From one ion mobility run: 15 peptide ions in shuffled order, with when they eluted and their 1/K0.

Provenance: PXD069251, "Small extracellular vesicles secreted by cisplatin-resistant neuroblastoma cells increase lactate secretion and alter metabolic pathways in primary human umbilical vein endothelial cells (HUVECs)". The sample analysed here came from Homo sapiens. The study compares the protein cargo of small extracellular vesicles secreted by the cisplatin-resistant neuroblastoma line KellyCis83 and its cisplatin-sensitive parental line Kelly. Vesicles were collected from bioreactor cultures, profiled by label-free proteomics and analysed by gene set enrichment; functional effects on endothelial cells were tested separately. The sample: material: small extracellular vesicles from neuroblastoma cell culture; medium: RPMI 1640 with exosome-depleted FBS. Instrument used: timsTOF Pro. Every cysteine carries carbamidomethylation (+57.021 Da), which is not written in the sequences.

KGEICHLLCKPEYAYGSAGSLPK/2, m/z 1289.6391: 26.9 min, 1/K0 1.283
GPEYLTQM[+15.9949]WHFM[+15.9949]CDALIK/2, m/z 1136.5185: 40.9 min, 1/K0 1.271
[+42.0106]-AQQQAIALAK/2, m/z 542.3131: 16.2 min, 1/K0 0.879
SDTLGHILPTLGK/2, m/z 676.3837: 33.6 min, 1/K0 0.985
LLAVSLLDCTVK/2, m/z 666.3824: 43.8 min, 1/K0 0.979
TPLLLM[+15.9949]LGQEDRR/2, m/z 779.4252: 31.9 min, 1/K0 1.080
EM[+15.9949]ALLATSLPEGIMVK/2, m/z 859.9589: 45.1 min, 1/K0 1.102
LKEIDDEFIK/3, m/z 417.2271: 25.3 min, 1/K0 0.780
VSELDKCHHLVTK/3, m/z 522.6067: 10.1 min, 1/K0 0.800
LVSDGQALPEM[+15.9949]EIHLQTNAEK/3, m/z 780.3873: 28.9 min, 1/K0 0.938
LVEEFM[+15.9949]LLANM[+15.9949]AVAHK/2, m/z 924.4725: 39.7 min, 1/K0 1.210
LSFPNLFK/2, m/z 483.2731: 44.2 min, 1/K0 0.815
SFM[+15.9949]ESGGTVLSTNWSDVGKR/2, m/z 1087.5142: 31.9 min, 1/K0 1.302
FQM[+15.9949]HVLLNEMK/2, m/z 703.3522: 22.8 min, 1/K0 1.045
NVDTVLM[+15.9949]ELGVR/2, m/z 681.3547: 45.6 min, 1/K0 0.960